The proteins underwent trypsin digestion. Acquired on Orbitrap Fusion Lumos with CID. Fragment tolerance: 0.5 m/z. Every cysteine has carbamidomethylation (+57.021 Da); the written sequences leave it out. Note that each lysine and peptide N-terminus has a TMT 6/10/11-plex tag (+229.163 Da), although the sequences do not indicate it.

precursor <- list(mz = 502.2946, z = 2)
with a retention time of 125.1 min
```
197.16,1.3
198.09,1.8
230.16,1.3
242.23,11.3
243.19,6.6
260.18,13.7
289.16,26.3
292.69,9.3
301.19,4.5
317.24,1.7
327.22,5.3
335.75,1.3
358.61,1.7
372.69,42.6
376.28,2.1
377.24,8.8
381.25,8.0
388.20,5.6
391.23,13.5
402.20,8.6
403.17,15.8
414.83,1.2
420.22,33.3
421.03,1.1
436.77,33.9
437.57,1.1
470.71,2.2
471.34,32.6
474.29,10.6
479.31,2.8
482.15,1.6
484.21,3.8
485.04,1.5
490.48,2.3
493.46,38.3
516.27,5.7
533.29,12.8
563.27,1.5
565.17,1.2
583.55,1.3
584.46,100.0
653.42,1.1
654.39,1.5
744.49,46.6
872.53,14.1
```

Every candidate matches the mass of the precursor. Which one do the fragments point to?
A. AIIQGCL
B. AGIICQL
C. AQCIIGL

It's B: AGIICQL.

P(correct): 99%
Fragment matches: [(242.23, "y2-H2O"), (260.18, "y2"), (301.19, "b1"), (402.20, "y3-H2O"), (403.17, "y3-NH3"), (420.22, "y3"), (421.03, "y3 13C"), (471.34, "b3"), (493.46, "parent-H2O^2"), (516.27, "y4-NH3"), (533.29, "y4"), (584.46, "b4"), (744.49, "b5"), (872.53, "b6")]